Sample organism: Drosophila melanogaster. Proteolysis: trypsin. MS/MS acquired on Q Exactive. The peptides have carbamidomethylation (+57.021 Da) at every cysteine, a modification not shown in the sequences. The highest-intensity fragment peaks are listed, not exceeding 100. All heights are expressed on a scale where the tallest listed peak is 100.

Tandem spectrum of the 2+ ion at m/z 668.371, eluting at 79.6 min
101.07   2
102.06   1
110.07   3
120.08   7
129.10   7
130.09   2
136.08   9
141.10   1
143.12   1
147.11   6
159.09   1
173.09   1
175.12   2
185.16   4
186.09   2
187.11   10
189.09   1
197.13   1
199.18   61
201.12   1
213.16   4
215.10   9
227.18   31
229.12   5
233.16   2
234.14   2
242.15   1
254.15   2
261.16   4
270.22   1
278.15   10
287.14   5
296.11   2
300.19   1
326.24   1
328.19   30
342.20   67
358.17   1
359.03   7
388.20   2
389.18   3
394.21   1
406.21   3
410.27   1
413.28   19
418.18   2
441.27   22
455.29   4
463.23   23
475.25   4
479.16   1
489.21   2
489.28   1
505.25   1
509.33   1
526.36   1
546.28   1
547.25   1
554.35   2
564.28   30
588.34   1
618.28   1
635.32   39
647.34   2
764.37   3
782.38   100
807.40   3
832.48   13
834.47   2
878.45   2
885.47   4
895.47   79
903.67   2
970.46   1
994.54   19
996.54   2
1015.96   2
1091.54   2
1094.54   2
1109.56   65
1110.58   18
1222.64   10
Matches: {"ILDVLFATGQMK": "99%"}
Chemical formula: C61H102N14O17S | Explained intensity: 87% | Bonds covered: 11 of 11 | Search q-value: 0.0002 | Taxon: Drosophila melanogaster | Order not shown by the fragments: none
Fragment annotation:
imm. Q	101.07
imm. F	120.08
y1-H2O	129.10
y1-NH3	130.09
y1	147.11
internal-AT	173.09
internal-VL-CO	185.16
internal-GQ	186.09
internal-DV-CO	187.11
a2	199.18
internal-LD-CO	201.12
internal-VL	213.16
internal-DV	215.10
b2	227.18
internal-LD	229.12
internal-LF-CO	233.16
internal-LF	261.16
y2	278.15
internal-TGQ	287.14
internal-LDV	328.19
b3	342.20
internal-ATGQ	358.17
y3-H2O	388.20
y3-NH3	389.18
y3	406.21
a4	413.28
internal-TGQM	418.18
b4	441.27
y4	463.23
internal-DVLF	475.25
a5	526.36
y5-NH3	547.25
b5	554.35
y5	564.28
y6	635.32
y7-H2O	764.37
y7	782.38
y8-NH3	878.45
y8	895.47
y9	994.54
y10-H2O	1091.54
y10	1109.56
y11	1222.64